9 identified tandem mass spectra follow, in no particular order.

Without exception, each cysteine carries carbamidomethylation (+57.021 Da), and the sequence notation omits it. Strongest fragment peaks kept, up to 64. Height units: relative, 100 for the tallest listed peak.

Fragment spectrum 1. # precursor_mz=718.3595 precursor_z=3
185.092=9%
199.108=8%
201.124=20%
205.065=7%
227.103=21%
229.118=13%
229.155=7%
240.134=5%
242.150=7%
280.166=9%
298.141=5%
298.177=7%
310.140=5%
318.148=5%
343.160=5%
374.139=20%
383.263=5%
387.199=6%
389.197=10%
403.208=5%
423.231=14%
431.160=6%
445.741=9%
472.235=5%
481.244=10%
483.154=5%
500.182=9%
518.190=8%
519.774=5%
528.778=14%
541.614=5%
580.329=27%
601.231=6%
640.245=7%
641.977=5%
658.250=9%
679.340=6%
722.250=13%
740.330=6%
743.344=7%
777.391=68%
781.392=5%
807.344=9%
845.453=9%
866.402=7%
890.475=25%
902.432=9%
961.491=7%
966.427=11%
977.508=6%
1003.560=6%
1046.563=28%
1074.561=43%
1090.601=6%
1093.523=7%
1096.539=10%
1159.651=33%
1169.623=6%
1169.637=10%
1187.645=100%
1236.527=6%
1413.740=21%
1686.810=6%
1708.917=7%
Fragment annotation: {"740.33": "y7", "966.43": "y9", "387.20": "b3", "777.39": "b6", "389.20": "b6(2+)", "481.24": "b8(2+)", "1074.56": "b9", "1187.65": "b10", "1413.74": "b12", "902.43": "y9-64", "472.24": "b8-18(2+)", "528.78": "b9-18(2+)", "1169.64": "b10-18", "1686.81": "b15-18", "1046.56": "a9", "1159.65": "a10", "280.17": "int(PSL-18)", "298.18": "int(PSL)", "318.15": "int(M[+15.9949]GL)", "374.14": "int(PEM[+15.9949])", "431.16": "int(PEM[+15.9949]G)", "518.19": "int(PEM[+15.9949]GS)"}
Top hit: RTEKFDPSLIPEM[+15.9949]GSM[+15.9949]GLL
Assignment confidence: fairly high
Formula: C93H153N23O31S2; Matched intensity: 54%; Cleavages seen: 6 of 18; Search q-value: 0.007

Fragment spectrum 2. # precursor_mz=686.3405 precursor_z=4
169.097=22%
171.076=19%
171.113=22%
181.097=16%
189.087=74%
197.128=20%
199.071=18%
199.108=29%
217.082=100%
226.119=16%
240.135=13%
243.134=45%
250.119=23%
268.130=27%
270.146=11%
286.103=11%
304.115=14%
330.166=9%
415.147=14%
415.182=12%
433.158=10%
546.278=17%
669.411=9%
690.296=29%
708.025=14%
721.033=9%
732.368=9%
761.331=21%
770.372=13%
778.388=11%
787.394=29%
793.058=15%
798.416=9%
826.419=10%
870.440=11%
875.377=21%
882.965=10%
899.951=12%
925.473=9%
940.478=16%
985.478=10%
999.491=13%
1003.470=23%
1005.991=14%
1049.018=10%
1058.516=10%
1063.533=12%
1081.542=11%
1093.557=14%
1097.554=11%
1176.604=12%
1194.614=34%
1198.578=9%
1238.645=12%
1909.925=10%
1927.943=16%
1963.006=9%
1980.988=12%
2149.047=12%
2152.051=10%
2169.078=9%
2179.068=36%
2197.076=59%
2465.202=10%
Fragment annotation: {"546.28": "y5", "870.44": "y16(2+)", "217.08": "b2", "304.12": "b3", "433.16": "b4", "690.30": "b6", "761.33": "b7", "875.38": "b8", "1003.47": "b9", "899.95": "b16(2+)", "1927.94": "b17", "2197.08": "b20", "243.13": "y2-18", "330.17": "y3-18", "199.07": "b2-18", "286.10": "b3-18", "415.15": "b4-18", "1909.93": "b17-18", "2179.07": "b20-18", "2465.20": "b23-17", "189.09": "a2", "2169.08": "a20", "169.10": "int(PA)", "171.11": "int(LG)", "181.10": "int(TP-18)", "199.11": "int(TP)", "270.15": "int(PAT)", "415.18": "int(PTSE)"}
Top hit: SESEKEANKPLGDREKEPATPTSEL
Assignment confidence: fairly high
Formula: C114H188N32O46; Matched intensity: 58%; Cleavages seen: 10 of 24; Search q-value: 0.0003

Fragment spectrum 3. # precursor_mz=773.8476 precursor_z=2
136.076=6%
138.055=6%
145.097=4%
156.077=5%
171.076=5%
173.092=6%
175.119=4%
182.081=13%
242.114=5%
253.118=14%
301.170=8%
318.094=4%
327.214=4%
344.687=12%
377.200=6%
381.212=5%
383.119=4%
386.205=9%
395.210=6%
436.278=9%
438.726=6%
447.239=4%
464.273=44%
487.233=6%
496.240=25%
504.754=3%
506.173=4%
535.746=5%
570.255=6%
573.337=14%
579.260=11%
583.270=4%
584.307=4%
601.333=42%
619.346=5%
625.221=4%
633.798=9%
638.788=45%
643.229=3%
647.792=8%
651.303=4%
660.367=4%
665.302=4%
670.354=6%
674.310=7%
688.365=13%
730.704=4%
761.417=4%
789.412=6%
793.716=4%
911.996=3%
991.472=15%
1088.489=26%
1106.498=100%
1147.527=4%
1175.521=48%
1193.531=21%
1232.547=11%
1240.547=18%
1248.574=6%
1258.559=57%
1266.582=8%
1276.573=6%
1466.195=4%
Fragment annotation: {"182.08": "y1", "253.12": "y2", "327.21": "b3", "464.27": "b4", "601.33": "b5", "688.37": "b6", "789.41": "b7", "395.21": "b7(2+)", "438.73": "b8(2+)", "991.47": "b9", "496.24": "b9(2+)", "1106.50": "b10", "1193.53": "b11", "647.79": "b12(2+)", "584.31": "b5-17", "670.35": "b6-18", "386.21": "b7-18(2+)", "487.23": "b9-18(2+)", "1088.49": "b10-18", "1175.52": "b11-18", "1276.57": "b12-18", "638.79": "b12-18(2+)", "674.31": "b13-18(2+)", "436.28": "a4", "573.34": "a5", "660.37": "a6", "761.42": "a7", "145.10": "int(TA-28)", "173.09": "int(TA)", "318.09": "int(SDD)", "136.08": "imm(Y)"}
Top hit: RLGHHSTSDDSTAY
Assignment confidence: high
Formula: C63H95N21O25; Matched intensity: 68%; Cleavages seen: 11 of 13; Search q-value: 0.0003

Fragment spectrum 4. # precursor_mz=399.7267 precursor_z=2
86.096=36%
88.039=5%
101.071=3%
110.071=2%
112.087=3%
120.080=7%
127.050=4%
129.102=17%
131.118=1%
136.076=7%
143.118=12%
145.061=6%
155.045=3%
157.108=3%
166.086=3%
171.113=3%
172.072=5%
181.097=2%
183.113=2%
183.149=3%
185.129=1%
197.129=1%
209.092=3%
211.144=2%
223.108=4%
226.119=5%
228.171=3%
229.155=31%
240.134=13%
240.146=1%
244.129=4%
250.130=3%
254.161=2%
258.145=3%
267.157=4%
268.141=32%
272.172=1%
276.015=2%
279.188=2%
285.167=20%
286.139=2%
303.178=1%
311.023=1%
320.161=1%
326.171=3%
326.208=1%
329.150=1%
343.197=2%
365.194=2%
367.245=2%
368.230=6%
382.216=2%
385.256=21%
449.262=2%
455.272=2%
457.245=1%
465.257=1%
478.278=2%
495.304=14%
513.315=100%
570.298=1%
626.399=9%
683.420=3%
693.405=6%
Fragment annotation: {"229.16": "y2", "385.26": "y3", "513.32": "y4", "626.40": "y5", "683.42": "y6", "286.14": "b3", "570.30": "b5", "211.14": "y2-18", "367.25": "y3-18", "368.23": "y3-17", "495.30": "y4-18", "155.05": "b2-18", "88.04": "a1", "145.06": "a2", "258.15": "a3", "143.12": "int(GI-28)", "171.11": "int(GI)", "254.16": "int(RP)", "285.17": "int(QR)", "455.27": "int(GIQR)", "86.10": "imm(L/I)", "101.07": "imm(Q)", "112.09": "imm(R-17)"}
Top hit: DGIQRPL
Assignment confidence: high
Formula: C34H59N11O11; Matched intensity: 64%; Cleavages seen: 5 of 6; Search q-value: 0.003

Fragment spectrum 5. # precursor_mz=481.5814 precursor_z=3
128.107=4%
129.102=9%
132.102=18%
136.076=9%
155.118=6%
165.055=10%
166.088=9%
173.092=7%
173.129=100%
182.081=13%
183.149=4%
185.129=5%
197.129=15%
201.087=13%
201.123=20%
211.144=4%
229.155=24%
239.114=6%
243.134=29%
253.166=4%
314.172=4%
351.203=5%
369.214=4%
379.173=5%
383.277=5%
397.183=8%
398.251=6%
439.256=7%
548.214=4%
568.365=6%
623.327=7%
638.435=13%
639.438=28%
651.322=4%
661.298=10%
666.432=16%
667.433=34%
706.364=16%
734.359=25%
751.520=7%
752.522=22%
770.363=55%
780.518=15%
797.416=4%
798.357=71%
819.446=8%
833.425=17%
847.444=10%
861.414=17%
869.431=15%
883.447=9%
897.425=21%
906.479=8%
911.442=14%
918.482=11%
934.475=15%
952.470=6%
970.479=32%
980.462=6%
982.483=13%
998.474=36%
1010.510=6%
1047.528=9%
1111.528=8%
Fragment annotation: {"132.10": "y1", "201.12": "b2", "861.41": "b7", "998.47": "b8", "243.13": "y2-18", "314.17": "y3-18", "797.42": "b7-64", "934.48": "b8-64", "980.46": "b8-18", "173.13": "a2", "970.48": "a8", "548.21": "int(M[+15.9949]EDR)"}
Top hit: TVM[+15.9949]EDRLHIAEL
Assignment confidence: fairly high
Formula: C61H103N17O21S; Matched intensity: 30%; Cleavages seen: 4 of 11; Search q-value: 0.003

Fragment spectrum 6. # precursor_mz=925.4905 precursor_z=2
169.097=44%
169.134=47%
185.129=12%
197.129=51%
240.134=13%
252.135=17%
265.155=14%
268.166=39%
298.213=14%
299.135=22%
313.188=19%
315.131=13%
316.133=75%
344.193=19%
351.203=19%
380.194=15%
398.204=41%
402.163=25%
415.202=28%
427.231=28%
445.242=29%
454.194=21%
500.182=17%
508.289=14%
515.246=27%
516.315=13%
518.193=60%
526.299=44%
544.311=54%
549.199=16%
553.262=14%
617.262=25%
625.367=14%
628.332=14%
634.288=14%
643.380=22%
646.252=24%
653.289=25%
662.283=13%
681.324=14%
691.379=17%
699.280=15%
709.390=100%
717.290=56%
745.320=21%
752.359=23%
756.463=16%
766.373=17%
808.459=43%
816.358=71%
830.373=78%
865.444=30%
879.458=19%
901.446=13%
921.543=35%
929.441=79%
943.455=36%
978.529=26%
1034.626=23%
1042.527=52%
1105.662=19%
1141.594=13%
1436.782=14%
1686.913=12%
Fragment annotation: {"265.16": "y2", "709.39": "y7", "808.46": "y8", "921.54": "y9", "1034.63": "y10", "1105.66": "y11", "197.13": "b2", "268.17": "b3", "415.20": "b4", "617.26": "b6", "745.32": "b7", "816.36": "b8", "929.44": "b9", "1042.53": "b10", "1141.59": "b11", "691.38": "y7-18", "1686.91": "y17-64", "351.20": "b4-64", "553.26": "b6-64", "681.32": "b7-64", "752.36": "b8-64", "865.44": "b9-64", "978.53": "b10-64", "169.13": "a2", "901.45": "a9", "298.21": "int(AII)", "313.19": "int(QAI)", "315.13": "int(DQA)", "316.13": "int(PAM[+15.9949])", "344.19": "int(KGTG)", "402.16": "int(SDQA)", "518.19": "int(PAM[+15.9949]SD)", "646.25": "int(PAM[+15.9949]SDQ)"}
Top hit: VPAM[+15.9949]SDQAIIVKGTGTVF
Assignment confidence: high
Formula: C82H136N20O26S; Matched intensity: 58%; Cleavages seen: 10 of 17; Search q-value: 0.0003

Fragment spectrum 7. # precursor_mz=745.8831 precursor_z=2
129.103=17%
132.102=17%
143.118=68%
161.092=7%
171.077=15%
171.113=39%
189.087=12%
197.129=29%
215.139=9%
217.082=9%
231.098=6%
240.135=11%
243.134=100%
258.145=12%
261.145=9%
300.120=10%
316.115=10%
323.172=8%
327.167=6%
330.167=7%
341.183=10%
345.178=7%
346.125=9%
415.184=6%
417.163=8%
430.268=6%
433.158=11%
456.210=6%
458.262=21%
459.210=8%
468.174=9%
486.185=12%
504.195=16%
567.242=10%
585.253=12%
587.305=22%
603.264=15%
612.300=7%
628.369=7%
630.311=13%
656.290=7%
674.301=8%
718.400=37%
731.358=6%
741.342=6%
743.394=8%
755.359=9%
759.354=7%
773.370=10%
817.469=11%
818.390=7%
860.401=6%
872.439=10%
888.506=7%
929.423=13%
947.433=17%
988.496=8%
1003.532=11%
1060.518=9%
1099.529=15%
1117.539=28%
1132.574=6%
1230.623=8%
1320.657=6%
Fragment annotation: {"132.10": "y1", "261.15": "y2", "718.40": "y6", "817.47": "y7", "888.51": "y8", "1003.53": "y9", "1132.57": "y10", "1320.66": "y12", "171.11": "b2", "258.15": "b3", "603.26": "b6", "674.30": "b7", "773.37": "b8", "988.50": "b10", "1117.54": "b11", "1230.62": "b12", "243.13": "y2-18", "240.14": "b3-18", "341.18": "b4-18", "585.25": "b6-18", "656.29": "b7-18", "755.36": "b8-18", "1099.53": "b11-18", "143.12": "a2", "161.09": "int(ST-28)", "171.08": "int(ST-18)", "189.09": "int(ST)", "217.08": "int(SE)", "231.10": "int(TE)", "316.12": "int(EDA)", "327.17": "int(KSE-18)", "330.17": "int(SEI)", "345.18": "int(KSE)", "346.13": "int(TED)", "415.18": "int(EDAV)", "417.16": "int(TEDA)", "433.16": "int(STED)", "458.26": "int(KSEI)", "459.21": "int(SEIE)"}
Top hit: GISTEDAVKSEIEL
Assignment confidence: high
Formula: C63H107N15O26; Matched intensity: 69%; Cleavages seen: 11 of 13; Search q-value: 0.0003

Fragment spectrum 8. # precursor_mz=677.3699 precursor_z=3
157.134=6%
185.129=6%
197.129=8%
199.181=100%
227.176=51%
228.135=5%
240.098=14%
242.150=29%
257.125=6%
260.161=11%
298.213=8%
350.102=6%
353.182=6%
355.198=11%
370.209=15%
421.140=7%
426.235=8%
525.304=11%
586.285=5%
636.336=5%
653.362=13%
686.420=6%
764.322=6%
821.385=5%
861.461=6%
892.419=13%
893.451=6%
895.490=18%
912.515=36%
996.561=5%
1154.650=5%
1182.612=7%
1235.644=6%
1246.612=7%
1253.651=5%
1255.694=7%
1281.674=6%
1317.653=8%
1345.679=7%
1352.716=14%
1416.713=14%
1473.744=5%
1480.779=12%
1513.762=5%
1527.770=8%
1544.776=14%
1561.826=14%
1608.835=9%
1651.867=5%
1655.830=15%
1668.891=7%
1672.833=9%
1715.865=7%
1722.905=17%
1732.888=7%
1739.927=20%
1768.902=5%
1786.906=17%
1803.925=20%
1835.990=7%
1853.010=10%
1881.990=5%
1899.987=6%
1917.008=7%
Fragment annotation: {"260.16": "y2", "686.42": "y6", "912.52": "y8", "1154.65": "y10", "1255.69": "y11", "1732.89": "y15", "1803.93": "y16", "1917.01": "y17", "227.18": "b2", "298.21": "b3", "242.15": "y2-18", "370.21": "y3-18", "895.49": "y8-17", "1668.89": "y15-64", "1715.87": "y15-17", "1739.93": "y16-64", "1786.91": "y16-17", "893.45": "y16-18(2+)", "1853.01": "y17-64", "1899.99": "y17-17", "1881.99": "b17-17", "199.18": "a2", "157.13": "int(LA-28)", "185.13": "int(LA)", "228.14": "int(VQ)", "257.13": "int(QQ)", "350.10": "int(SM[+15.9949]D)", "355.20": "int(KPE)", "421.14": "int(ASM[+15.9949]D)", "426.24": "int(PEKA)", "525.30": "int(PEKAV)", "653.36": "int(PEKAVQ)"}
Top hit: ILASM[+15.9949]DKTNKPEKAVQQL
Assignment confidence: fairly high
Formula: C87H152N24O29S; Matched intensity: 64%; Cleavages seen: 8 of 17; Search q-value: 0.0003

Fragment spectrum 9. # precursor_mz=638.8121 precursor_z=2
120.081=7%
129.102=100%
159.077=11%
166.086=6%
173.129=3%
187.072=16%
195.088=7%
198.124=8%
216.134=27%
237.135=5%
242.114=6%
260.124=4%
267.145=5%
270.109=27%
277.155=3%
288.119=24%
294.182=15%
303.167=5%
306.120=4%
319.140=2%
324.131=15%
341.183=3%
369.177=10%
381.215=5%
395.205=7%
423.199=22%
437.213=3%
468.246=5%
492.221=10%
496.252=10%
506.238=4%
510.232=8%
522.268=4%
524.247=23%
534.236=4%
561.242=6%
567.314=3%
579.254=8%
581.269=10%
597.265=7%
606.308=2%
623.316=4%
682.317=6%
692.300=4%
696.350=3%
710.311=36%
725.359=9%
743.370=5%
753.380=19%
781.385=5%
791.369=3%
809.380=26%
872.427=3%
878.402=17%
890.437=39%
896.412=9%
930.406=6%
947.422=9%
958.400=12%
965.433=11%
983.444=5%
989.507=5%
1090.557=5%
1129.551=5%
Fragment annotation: {"166.09": "y1", "294.18": "y2", "381.22": "y3", "468.25": "y4", "567.31": "y5", "696.35": "y6", "753.38": "y7", "890.44": "y8", "989.51": "y9", "1090.56": "y10", "187.07": "b2", "288.12": "b3", "524.25": "b5", "581.27": "b6", "710.31": "b7", "809.38": "b8", "896.41": "b9", "983.44": "b10", "492.22": "b10(2+)", "277.16": "y2-17", "872.43": "y8-18", "437.21": "y8-17(2+)", "270.11": "b3-18", "369.18": "b4-18", "506.24": "b5-18", "692.30": "b7-18", "791.37": "b8-18", "878.40": "b9-18", "965.43": "b10-18", "159.08": "a2", "260.12": "a3", "496.25": "a5", "682.32": "a7", "781.39": "a8", "195.09": "int(HG)", "198.12": "int(SK-18)", "216.13": "int(SK)", "237.14": "int(VH)", "303.17": "int(SSK)", "306.12": "int(HGE-18)", "324.13": "int(HGE)", "395.21": "int(TVHG)", "423.20": "int(VHGE)", "120.08": "imm(F)"}
Top hit: DATVHGEVSSKF
Assignment confidence: high
Formula: C55H85N15O20; Matched intensity: 70%; Cleavages seen: 10 of 11; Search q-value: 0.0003

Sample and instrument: Derived from Caenorhabditis elegans. Proteolytic enzyme: chymotrypsin.